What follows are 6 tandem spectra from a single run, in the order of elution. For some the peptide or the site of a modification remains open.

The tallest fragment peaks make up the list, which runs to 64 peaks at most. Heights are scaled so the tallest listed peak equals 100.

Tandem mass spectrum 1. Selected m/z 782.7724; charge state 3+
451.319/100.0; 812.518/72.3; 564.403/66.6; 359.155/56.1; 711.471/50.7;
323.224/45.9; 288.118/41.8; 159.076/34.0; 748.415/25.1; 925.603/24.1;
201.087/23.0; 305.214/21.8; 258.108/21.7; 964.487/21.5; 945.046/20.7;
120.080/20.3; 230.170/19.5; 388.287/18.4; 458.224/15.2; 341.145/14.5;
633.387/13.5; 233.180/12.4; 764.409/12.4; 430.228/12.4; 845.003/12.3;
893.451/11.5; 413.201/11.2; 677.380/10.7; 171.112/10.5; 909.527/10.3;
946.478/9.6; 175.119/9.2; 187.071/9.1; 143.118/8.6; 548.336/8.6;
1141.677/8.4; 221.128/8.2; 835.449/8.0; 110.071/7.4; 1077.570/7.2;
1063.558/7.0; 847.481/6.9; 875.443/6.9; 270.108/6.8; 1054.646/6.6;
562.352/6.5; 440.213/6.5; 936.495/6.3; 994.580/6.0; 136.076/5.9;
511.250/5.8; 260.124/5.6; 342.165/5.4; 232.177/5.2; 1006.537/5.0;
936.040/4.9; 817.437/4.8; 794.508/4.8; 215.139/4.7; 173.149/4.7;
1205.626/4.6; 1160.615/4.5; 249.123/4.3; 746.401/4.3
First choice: TGEAVAEK(+304.21)DSEITFIK(+304.21)
How sure: secure
Fragment matches: imm. F at 120.080, int(AV-CO) at 143.118, b2 at 159.076, int(AV) at 171.112, int(GE) at 187.071, int(EA) at 201.087, int(IT) at 215.139, int(TF-CO) at 221.128, int(TF) at 249.123, int(GEA) at 258.108, a3 at 260.124, b3-H2O at 270.108, b3 at 288.118, whole tag at 305.214, b4-H2O at 341.145, b4 at 359.155, a5 at 430.228, b5-H2O at 440.213, y1 at 451.319, b5 at 458.224, b6-H2O at 511.250, int(K(+304.21)D) at 548.336, int(EK(+304.21)) at 562.352, y2 at 564.403, int(AEK(+304.21)) at 633.387, int(EK(+304.21)D) at 677.380, y3 at 711.471, int(AEK(+304.21)D) at 748.415, int(EK(+304.21)DS) at 764.409, y4-H2O at 794.508, y4 at 812.518, y9^2+ at 845.003, y10^2+ at 909.527, y5 at 925.603, y11-H2O^2+ at 936.040, y11^2+ at 945.046, y12^2+ at 994.580, y6 at 1054.646, y7 at 1141.677, b9 at 1205.626

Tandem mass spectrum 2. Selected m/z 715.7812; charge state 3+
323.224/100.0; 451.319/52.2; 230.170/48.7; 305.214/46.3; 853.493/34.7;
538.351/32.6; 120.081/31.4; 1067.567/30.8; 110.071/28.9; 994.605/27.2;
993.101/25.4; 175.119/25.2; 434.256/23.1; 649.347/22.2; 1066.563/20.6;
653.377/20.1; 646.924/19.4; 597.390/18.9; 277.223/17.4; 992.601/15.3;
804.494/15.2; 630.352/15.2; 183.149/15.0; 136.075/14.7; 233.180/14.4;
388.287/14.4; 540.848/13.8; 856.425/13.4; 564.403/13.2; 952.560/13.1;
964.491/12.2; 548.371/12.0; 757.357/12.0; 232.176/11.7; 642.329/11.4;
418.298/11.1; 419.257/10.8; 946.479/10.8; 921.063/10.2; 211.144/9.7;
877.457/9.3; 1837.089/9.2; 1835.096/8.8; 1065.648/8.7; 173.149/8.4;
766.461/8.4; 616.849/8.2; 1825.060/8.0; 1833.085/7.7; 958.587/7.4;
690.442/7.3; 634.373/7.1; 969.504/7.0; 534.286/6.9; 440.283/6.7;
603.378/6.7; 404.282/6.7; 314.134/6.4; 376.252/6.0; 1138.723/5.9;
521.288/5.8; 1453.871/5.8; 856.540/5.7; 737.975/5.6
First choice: none found

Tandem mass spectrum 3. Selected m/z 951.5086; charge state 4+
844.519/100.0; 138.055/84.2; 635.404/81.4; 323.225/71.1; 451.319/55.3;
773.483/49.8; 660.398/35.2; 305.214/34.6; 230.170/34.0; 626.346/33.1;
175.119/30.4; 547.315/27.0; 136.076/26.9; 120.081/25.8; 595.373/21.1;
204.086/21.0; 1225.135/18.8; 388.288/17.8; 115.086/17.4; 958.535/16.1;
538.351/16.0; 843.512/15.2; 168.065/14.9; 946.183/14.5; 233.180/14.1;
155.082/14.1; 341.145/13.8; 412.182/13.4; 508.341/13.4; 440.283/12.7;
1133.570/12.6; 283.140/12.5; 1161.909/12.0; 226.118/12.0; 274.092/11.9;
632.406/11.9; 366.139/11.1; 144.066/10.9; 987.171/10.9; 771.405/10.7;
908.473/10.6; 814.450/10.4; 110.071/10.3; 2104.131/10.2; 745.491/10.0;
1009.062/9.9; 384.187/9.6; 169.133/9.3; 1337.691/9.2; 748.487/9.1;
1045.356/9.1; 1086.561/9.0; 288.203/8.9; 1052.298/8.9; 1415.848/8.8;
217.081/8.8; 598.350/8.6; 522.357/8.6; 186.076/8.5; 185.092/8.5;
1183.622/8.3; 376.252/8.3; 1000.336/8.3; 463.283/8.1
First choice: (+304.21)-QNLLAPQN(+0.98)AVSSEETN(+0.98)DFK(+304.21)QETLPSK(+304.21)
How sure: uncertain
Alternative assignments: (+304.21)-QNLLAPQ(+0.98)NAVSSEETN(+0.98)DFK(+304.21)QETLPSK(+304.21) (outside chance); (+304.21)-QNLLAPQNAVSSEETN(+0.98)DFK(+304.21)QETLPSK(+304.21) as its M+1 isotope (outside chance)
Fragment matches for the first candidate: imm. F at 120.081, whole tag at 305.214, int(PQN(+0.98)) at 341.145, int(APQN(+0.98)) at 412.182, y1 at 451.319, y2 at 538.351, b2 at 547.315, a3 at 632.406, y3 at 635.404, b3 at 660.398, a4 at 745.491, y4 at 748.487, b4 at 773.483, y9^2+ at 843.512, b5 at 844.519, y11^2+ at 958.535, y21^3+ at 987.171, y12^2+ at 1009.062, y16^2+ at 1225.135

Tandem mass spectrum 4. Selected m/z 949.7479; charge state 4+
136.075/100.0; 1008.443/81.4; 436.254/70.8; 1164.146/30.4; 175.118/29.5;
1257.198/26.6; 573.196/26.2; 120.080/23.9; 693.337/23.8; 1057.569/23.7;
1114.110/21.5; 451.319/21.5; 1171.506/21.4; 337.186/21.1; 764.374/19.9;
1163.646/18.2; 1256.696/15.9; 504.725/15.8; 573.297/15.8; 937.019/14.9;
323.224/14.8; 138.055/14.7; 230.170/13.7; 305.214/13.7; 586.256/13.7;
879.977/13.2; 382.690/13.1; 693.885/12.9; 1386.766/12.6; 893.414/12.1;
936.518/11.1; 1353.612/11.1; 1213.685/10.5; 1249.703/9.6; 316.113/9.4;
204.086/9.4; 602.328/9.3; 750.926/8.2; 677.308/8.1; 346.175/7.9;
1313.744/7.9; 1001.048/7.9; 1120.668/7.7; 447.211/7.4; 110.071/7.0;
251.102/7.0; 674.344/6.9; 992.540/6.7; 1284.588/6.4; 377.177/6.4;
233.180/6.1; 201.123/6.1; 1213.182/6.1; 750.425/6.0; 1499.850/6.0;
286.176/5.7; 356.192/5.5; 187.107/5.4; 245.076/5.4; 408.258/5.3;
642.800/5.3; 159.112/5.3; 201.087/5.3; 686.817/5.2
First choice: (+304.21)-MPC(+57.02)AEDYLSVVLNQLC(+57.02)VLHE(+14.02)K(+304.21)TPVSDR
How sure: probable
Fragment matches: imm. H at 110.071, imm. Y at 136.075, int(SV-CO) at 159.112, y1 at 175.118, int(SV) at 187.107, int(AE) at 201.087, int(LS) at 201.123, int(ED) at 245.076, int(SVV) at 286.176, whole tag at 305.214, int(AED) at 316.113, int(LNQ) at 356.192, y3 at 377.177, a1 at 408.258, b1 at 436.254, int(PC(+57.02)AED) at 573.196, y5 at 573.297, y6 at 674.344, b3 at 693.337, y9^2+ at 693.885, y10^2+ at 750.425, y10^2+ 13C at 750.926, b4 at 764.374, y12^2+ at 879.977, b5 at 893.414, y13^2+ at 936.518, y13^2+ 13C at 937.019, b6 at 1008.443, y15^2+ at 1057.569, y16^2+ at 1114.110, y17^2+ at 1163.646, y17^2+ 13C at 1164.146, b7 at 1171.506, y18^2+ at 1213.182, y18^2+ 13C at 1213.685, y8 at 1249.703, y19^2+ at 1256.696, y19^2+ 13C at 1257.198, b8 at 1284.588, b9-H2O at 1353.612, y9 at 1386.766, y10 at 1499.850

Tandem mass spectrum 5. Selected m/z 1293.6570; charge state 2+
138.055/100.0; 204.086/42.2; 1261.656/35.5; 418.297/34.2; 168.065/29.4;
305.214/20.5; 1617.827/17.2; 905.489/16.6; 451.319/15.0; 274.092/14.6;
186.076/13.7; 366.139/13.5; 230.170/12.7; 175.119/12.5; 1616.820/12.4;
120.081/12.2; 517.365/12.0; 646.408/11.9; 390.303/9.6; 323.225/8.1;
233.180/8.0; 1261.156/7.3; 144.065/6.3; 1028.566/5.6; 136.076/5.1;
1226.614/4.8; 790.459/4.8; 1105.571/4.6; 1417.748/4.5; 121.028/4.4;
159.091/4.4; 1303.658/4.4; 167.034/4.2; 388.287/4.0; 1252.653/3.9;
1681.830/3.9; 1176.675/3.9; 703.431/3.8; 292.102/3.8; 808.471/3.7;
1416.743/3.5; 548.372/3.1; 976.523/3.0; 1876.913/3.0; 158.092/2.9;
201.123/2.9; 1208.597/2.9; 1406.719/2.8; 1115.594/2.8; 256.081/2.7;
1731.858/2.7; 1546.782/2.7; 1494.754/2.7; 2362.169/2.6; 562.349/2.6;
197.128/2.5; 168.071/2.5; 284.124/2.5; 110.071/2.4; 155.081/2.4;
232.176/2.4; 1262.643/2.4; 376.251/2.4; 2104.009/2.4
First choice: (+304.21)-IVEGSDAEIGMSPWQVM(+15.99)LFR as its M+1 isotope
How sure: favoured
Alternative assignments: (+304.21)-IVEGSDAEIGMSPW(+15.99)QVMLFR as its M+1 isotope (outside chance); (+304.21)-IVEGSDAEIGM(+15.99)SPWQVMLFR as its M+1 isotope (outside chance); (+304.21)-IVEGSDAEIGMSP(+15.99)WQVMLFR as its M+1 isotope (outside chance)
Positional isomers that this scan does not fully resolve.
Fragment matches for the first candidate: imm. F at 120.081, y1-NH3 at 158.092, imm. W at 159.091, y1 at 175.119, whole tag at 305.214, a1 at 390.303, b1 at 418.297, b2 at 517.365, b3 at 646.408, b4 at 703.431, b5 at 790.459, b6 at 905.489, b7 at 976.523, y8-CH4SO at 1028.566, b8 at 1105.571, y9-CH4SO at 1115.594, precursor-CH4SO^2+ at 1261.156, precursor-CH4SO^2+ 13C at 1261.656, y11-CH4SO at 1303.658, b11 at 1406.719, y12-CH4SO at 1416.743, y12-CH4SO 13C at 1417.748, y14-CH4SO at 1616.820, y14-CH4SO 13C at 1617.827, y15-CH4SO at 1731.858, y19-CH4SO at 2104.009

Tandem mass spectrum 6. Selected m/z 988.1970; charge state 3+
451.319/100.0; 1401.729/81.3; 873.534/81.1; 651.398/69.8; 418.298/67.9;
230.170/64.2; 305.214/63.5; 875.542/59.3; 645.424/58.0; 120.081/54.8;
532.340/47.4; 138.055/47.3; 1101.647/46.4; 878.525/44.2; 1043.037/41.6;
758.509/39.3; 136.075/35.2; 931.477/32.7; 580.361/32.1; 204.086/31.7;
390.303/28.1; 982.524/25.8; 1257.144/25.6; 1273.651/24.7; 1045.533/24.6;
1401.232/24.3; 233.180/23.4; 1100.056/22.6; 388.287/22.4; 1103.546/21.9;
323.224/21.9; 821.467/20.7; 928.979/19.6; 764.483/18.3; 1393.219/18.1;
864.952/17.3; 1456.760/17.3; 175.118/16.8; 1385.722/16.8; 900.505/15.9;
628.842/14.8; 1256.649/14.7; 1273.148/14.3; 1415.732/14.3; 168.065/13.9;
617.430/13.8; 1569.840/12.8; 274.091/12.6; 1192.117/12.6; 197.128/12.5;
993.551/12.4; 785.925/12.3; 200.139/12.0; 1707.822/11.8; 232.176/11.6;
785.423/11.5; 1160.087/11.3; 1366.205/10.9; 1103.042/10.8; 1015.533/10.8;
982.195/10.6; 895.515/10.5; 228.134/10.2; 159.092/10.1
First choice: (+304.21)-LNLLDLDYELAEQLDNIAEK(+304.21) with a sodium ion in place of a proton (+21.982 Da); the site is not settled
How sure: probable
Fragment matches: imm. Y at 136.075, int(NL-CO) at 200.139, int(NL) at 228.134, whole tag at 305.214, a1 at 390.303, b1 at 418.298, y1 at 451.319, b2 at 532.340, y2 at 580.361, a3 at 617.430, b3 at 645.424, y3 at 651.398, b4 at 758.509, y4 at 764.483, y11^2+ at 785.423, y11^2+ 13C at 785.925, b5 at 873.534, y5 at 878.525, y13^2+ at 931.477, precursor-H2O^3+ at 982.195, precursor-NH3^3+ at 982.524, y6 at 993.551, y15^2+ at 1045.533, b7 at 1101.647, y16^2+ at 1103.042, y16^2+ 13C at 1103.546, y19^2+ at 1273.148, y19^2+ 13C at 1273.651, y9 at 1385.722, y10 at 1456.760, y11 at 1569.840

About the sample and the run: Taxon: Homo sapiens. Proteins were cut into peptides with trypsin. Note that the data were acquired on Orbitrap Exploris 480 with HCD fragmentation.